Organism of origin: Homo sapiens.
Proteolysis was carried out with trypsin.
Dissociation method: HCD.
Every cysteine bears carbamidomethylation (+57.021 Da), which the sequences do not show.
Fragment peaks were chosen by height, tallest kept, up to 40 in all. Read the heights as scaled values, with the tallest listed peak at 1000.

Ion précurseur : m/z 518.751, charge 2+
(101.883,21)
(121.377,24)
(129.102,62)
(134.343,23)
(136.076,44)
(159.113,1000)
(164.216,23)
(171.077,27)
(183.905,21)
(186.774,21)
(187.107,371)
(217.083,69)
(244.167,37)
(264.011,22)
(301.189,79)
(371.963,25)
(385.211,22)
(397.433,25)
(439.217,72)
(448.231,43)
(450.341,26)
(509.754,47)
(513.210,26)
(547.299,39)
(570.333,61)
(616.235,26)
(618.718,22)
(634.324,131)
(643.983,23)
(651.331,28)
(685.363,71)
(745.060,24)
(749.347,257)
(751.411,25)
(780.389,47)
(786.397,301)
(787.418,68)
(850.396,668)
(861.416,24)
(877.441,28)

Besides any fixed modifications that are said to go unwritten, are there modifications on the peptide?
Yes. Mods: oxidation on M7.

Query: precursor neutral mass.
In daltons, 1035.487, from (m/z − 1.00728) × 2.

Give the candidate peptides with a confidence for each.
SVTDSVM(ox)GPK [high, 99%]

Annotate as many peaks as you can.
244.167: y2; 301.189: y3; 448.231: y4; 547.299: y5; 634.324: y6; 749.347: y7; 850.396: y8; 187.107: b2; 129.102: y1-H2O; 786.397: y8-CH4SO; 159.113: a2; 509.754: precursor-H2O^2; 217.083: internal TD

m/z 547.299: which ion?
The signal at m/z 547.299 is annotated y5: the last 5 residues (VMGPK), charge 1+.

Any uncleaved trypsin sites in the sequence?
None.